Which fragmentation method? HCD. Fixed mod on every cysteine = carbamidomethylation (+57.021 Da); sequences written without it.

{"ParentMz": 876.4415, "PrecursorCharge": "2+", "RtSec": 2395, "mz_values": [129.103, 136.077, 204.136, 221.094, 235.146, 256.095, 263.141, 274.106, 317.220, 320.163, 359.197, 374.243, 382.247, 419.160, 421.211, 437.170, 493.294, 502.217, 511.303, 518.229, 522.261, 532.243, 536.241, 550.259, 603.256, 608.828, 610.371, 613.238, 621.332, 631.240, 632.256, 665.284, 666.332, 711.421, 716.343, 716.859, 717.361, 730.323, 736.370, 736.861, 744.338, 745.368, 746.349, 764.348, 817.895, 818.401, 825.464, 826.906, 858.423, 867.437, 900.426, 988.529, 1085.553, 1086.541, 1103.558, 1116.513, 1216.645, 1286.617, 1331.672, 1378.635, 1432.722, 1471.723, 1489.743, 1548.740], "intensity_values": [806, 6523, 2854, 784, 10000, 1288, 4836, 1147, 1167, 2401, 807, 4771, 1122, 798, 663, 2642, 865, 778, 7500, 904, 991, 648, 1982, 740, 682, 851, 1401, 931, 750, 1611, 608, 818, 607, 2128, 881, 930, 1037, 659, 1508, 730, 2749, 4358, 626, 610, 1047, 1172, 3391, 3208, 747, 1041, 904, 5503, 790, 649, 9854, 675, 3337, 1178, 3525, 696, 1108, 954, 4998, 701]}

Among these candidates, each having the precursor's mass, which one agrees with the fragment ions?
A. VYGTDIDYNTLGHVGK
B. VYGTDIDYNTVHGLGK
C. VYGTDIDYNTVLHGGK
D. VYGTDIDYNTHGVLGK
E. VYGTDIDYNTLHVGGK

Option B. The b and y ions that match come to 21 for A, 25 for B, 23 for C, 22 for D and 22 for E.

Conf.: 99%
Peaks accounted for:
| m/z | ion |
|---|---|
| 129.10 | y1-H2O |
| 136.08 | imm. Y |
| 204.14 | y2 |
| 221.09 | internal-YG |
| 235.15 | a2 |
| 256.10 | internal-GTD-H2O |
| 263.14 | b2 |
| 274.11 | internal-GTD |
| 317.22 | y3 |
| 320.16 | b3 |
| 374.24 | y4 |
| 421.21 | b4 |
| 437.17 | internal-YGTD |
| 511.30 | y5 |
| 518.23 | b5-H2O |
| 536.24 | b5 |
| 608.83 | y11++ |
| 610.37 | y6 |
| 666.33 | y12++ |
| 711.42 | y7 |
| 716.86 | y13++ |
| 717.36 | y13++ isotope |
| 736.37 | y14-H2O++ |
| 736.86 | y14-NH3++ |
| 745.37 | y14++ |
| 746.35 | b7-H2O |
| 764.35 | b7 |
| 817.90 | y15-H2O++ |
| 818.40 | y15-NH3++ |
| 825.46 | y8 |
| 826.91 | y15++ |
| 867.44 | prec-H2O++ |
| 988.53 | y9 |
| 1085.55 | y10-H2O |
| 1103.56 | y10 |
| 1216.65 | y11 |
| 1331.67 | y12 |
| 1378.64 | b12 |
| 1432.72 | y13 |
| 1471.72 | y14-H2O |
| 1489.74 | y14 |
| 1548.74 | b14 |